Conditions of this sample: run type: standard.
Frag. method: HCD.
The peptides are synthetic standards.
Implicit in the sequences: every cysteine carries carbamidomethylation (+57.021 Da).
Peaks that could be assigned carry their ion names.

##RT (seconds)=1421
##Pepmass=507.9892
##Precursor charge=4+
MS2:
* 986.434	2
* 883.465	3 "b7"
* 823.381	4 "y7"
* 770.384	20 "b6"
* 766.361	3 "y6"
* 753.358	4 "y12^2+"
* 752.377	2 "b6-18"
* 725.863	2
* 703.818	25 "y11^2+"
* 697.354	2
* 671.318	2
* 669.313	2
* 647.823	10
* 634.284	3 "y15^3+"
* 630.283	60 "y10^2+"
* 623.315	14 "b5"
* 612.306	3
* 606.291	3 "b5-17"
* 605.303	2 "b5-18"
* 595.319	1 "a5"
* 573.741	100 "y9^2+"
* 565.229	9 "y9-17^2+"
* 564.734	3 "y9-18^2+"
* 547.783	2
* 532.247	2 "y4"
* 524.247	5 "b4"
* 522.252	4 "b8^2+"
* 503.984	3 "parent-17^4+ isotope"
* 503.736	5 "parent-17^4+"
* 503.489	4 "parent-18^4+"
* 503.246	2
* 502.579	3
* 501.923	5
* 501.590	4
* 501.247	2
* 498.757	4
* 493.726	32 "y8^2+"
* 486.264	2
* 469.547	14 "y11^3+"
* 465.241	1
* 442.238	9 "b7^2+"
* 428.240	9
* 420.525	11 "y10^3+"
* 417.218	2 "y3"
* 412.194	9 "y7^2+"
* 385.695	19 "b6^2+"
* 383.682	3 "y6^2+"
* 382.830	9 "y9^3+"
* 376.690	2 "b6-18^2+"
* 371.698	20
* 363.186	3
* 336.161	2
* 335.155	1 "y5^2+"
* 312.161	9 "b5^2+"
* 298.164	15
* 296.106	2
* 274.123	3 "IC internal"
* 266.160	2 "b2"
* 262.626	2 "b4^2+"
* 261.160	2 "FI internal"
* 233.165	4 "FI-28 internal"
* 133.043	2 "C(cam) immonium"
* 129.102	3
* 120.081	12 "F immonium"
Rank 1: KHEEVFICYGPHDNQR
Estimated confidence: high
PTMs: only the fixed ones | Chemical formula: C88H129N27O27S | Mass error: +0.2 ppm | Bonds covered: 12 of 15 | Order not fixed by the main ion series: N14-R16